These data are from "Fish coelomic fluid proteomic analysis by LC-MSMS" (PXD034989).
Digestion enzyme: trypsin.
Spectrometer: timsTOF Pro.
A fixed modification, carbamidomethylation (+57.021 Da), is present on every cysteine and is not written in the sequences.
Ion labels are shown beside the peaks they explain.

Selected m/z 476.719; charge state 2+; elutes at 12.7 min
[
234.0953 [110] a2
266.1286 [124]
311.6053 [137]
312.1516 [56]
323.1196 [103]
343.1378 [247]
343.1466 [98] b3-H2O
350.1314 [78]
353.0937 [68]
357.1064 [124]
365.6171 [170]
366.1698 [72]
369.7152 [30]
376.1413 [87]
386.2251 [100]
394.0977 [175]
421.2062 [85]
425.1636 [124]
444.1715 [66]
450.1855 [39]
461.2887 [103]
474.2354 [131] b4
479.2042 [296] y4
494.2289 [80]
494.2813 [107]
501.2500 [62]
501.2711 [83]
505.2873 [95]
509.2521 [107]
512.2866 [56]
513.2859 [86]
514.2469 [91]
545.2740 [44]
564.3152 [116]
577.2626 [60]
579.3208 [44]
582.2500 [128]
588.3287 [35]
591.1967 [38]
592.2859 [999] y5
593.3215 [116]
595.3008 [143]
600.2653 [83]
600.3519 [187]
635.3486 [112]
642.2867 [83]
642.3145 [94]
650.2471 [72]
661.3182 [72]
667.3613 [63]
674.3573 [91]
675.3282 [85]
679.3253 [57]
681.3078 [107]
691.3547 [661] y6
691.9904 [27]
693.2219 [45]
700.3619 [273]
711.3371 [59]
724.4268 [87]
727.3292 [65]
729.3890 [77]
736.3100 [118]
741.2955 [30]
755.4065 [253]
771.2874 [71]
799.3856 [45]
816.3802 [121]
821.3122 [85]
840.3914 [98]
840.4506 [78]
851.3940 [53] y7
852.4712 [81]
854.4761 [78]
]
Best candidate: TCVLSCGR
Confidence: 0.95
Elemental formula: C36H65N13O13S2
Calculated mass: 951.4266 Da
Neutral mass: 951.423 Da